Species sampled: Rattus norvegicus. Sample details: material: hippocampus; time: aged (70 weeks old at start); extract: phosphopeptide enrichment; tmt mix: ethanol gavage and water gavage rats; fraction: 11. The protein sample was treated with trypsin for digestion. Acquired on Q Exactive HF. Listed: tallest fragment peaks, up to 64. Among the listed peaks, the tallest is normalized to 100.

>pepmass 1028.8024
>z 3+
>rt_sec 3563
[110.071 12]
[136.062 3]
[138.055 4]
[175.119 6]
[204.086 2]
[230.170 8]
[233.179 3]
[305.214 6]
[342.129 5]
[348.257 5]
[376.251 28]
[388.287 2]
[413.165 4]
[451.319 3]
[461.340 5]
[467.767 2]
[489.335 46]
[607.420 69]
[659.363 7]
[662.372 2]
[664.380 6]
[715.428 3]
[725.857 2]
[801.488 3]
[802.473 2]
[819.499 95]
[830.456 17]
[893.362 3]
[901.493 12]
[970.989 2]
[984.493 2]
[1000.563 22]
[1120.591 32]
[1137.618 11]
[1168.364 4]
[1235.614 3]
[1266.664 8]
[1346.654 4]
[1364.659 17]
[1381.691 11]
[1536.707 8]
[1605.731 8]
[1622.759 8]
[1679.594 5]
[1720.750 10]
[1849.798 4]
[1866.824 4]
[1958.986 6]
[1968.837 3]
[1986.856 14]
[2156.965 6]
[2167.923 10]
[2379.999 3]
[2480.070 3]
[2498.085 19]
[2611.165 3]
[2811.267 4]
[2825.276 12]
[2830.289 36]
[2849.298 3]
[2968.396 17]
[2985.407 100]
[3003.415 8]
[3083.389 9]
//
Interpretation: [TMTpro]-AIPEDAVHEDS[Phospho]GDEDGEDPDK[TMTpro]R - 99%
Modifications: a TMTpro tag on the N-terminus, phosphorylation on S11 and a TMTpro tag on K21 | Matched intensity: 66% | Bond coverage: 17 of 21 | Residues the ladder does not order: P3-E4, G12-D13, G16-E17, P19-D20
What each peak is:
mz,ion
110.071,imm H
175.119,y1
305.214,tag ion
342.129,int. PED
348.257,a1
376.251,b1
413.165,int. PEDA
461.340,a2
467.767,y5^2
489.335,b2
607.420,y2
715.428,b4
725.857,b11-H3PO4^2
801.488,y4-H2O
802.473,y4-NH3
819.499,y4
830.456,b5
901.493,b6
1000.563,b7
1120.591,y7
1137.618,b8
1235.614,y8
1266.664,b9
1346.654,y9-H2O
1364.659,y9
1381.691,b10
1536.707,y11
1622.759,b13-H3PO4
1720.750,b13
1866.824,b15-H3PO4
1986.856,y15-H3PO4
2156.965,y17-H3PO4
2167.923,b18-H3PO4
2379.999,b20-H3PO4
2498.085,y20-H3PO4
2611.165,y21-H3PO4